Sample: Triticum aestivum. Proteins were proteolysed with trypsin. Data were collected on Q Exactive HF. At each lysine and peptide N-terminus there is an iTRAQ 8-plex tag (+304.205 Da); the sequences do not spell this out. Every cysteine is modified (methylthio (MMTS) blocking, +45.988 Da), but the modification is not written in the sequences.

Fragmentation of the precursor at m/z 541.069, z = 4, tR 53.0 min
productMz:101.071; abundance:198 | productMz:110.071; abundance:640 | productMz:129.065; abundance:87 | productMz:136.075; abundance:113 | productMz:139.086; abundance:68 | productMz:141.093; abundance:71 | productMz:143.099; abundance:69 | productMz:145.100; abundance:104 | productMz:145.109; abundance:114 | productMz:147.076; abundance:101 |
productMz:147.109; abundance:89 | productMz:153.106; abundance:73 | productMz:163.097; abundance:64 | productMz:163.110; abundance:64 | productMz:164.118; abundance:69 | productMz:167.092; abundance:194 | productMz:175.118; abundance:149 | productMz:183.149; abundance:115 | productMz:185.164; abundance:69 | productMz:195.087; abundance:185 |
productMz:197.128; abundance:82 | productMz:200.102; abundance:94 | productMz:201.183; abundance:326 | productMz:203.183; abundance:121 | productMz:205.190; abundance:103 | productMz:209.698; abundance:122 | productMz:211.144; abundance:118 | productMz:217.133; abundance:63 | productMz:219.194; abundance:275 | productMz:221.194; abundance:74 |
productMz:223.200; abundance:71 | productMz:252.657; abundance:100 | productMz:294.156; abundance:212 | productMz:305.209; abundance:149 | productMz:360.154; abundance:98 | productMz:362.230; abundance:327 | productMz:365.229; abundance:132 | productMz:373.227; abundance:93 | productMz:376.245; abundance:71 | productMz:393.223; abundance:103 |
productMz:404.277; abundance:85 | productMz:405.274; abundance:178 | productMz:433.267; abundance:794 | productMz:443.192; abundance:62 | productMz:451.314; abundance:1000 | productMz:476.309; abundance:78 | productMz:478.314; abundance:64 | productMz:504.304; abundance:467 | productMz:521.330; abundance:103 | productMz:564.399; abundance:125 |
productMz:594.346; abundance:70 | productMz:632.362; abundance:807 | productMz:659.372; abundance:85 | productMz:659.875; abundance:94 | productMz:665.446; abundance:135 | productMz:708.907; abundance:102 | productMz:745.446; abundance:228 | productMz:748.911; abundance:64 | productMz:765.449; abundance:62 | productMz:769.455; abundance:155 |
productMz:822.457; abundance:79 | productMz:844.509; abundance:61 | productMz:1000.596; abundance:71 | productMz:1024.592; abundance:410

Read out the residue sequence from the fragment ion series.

The precursor has m/z 541.069 and charge 4+, which gives a neutral mass of 2160.247 Da.

y ladder as read from the C-terminus, with water plus a proton (19.018) as the base:
y1 451.314: +432.296 = K(+304.21)
y2 564.399: +113.085 = L/I
y3 665.446: +101.047 = T
y(n) 1024.592: +359.146 = a gap (residues unknown)
MH+ minus the last y ion: 1136.66 = a gap (residues unknown)

The b series is read from the N-terminus and starts from a proton (1.007):
b1 362.230: +361.223 = G with the terminal +304.21
b2 433.267: +71.037 = A
b3 504.304: +71.037 = A
b4 632.362: +128.058 = Q
b5 745.446: +113.084 = L/I
b6 844.509: +99.063 = V
b(n) 1000.596: +156.087 = a gap that could be R, or G + V

Given the precursor mass, the b ion at 1000.596 and the y ion at 1024.592 break bonds that are 137.07 apart: H

Reading, N- to C-terminus: GAAQLV[156.087]H[359.146]TLK (unresolved stretches are given as masses). Leu and Ile weigh the same, so both are written L.

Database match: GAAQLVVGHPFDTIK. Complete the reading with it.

156.087 Da is VG, whose residues add up to 156.090.
359.146 Da is PFD, whose residues add up to 359.148.
Total: 2160.252 Da calculated, 2160.247 Da from the precursor.

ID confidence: 99%
Annotated peaks: 451.31 y1, 632.36 b4, 433.27 b2, 110.07 immonium H, 504.30 b3, 1024.59 y6, 362.23 b1, 745.45 b5, 294.16 internal-VGH, 101.07 immonium Q, 167.09 internal-GH-CO, 195.09 internal-GH, 405.27 a2, 305.21 tag ion, 665.45 y3, 564.40 y2, 393.22 internal-VVGH, 708.91 y10++, 360.15 internal-PFD, 200.10 internal-AQ, 659.88 y9++ isotope, 659.37 y9++, 476.31 a3, 1000.60 b8, 748.91 b12++, 765.45 y11++, 844.51 b6